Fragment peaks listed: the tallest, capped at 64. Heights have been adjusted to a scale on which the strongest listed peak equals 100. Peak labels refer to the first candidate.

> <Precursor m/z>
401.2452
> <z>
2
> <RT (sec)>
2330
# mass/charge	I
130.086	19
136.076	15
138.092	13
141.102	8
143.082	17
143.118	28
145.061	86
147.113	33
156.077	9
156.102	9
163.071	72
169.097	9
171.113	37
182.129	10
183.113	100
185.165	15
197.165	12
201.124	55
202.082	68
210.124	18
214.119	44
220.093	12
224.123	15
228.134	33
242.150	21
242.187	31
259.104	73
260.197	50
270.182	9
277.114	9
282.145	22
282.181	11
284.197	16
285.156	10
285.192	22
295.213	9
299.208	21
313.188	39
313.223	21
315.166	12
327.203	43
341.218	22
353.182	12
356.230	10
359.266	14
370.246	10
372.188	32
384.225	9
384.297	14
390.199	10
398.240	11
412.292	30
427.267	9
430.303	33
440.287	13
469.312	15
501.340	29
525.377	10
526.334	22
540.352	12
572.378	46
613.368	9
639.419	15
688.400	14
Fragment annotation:
- y2 +SG, 163.071
- y3 +G, 220.093
- y4 +G, 277.114
- y5 +L, 390.199
- y8 +KAV, 688.400
- b2 +LK, 242.187
- b3 +A, 313.223
- b4 +V, 412.292
- b5 +L, 525.377
- b7 +GG, 639.419
- y2-H2O, 145.061
- y3-H2O, 202.082
- y4-H2O, 259.104
- y5-H2O, 372.188
- b3-H2O, 295.213
- a4, 384.297
- internal-LGG, 228.134
- internal-VLG, 270.182
- internal-AVL, 284.197
- internal-KAV, 299.208
- internal-LGGS, 315.166
- internal-VLGG, 327.203
- internal-AVLG, 341.218
Likeliest peptide: LKAVLGGSG, probability 99%
Modified residues: none
Formula: C35H64N10O11
Calculated monoisotopic mass: 800.4756 Da
Mass error: +0.3 ppm
Intensity explained: 43%
Source protein: Germin-like protein (KK1_027752, A0A151S6Q3)
Position in protein: 201-209
Protein's organism: Cajanus cajan
Stretches of unproven order: S8-G9

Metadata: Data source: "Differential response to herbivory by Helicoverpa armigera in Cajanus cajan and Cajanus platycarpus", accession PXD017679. The sample material stems from Cajanus cajan. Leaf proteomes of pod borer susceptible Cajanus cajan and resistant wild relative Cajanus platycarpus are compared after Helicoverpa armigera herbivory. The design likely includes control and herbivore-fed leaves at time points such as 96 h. Conditions of this sample: material: leaf. Proteins were proteolysed with trypsin. The instrument in this experiment was Q Exactive HF.